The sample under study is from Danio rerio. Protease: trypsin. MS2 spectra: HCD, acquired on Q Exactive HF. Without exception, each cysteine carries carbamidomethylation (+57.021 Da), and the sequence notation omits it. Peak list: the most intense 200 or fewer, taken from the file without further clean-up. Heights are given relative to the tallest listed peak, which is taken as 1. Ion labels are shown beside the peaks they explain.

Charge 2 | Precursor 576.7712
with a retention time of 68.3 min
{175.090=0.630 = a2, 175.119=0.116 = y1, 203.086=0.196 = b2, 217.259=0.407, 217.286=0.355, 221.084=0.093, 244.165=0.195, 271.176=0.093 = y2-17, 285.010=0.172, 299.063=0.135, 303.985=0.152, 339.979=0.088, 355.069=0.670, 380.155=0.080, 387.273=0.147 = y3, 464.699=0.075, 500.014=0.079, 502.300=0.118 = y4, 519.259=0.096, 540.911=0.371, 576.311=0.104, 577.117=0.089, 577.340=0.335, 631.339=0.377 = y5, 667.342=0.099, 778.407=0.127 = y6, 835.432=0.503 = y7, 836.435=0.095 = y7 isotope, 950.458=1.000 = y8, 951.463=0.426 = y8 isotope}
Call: AMDGFEDVIR
Est. probability: 0.99
Calculated monoisotopic mass: 1151.5281 Da; Matched intensity: 52%; Bond coverage: 7 of 9; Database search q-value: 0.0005; Protein: Mitochondrial import receptor subunit TOM70 (tomm70a, Q6PBY6); Residues: 431-440; Taxon: Danio rerio; Observed mass: 1151.528 Da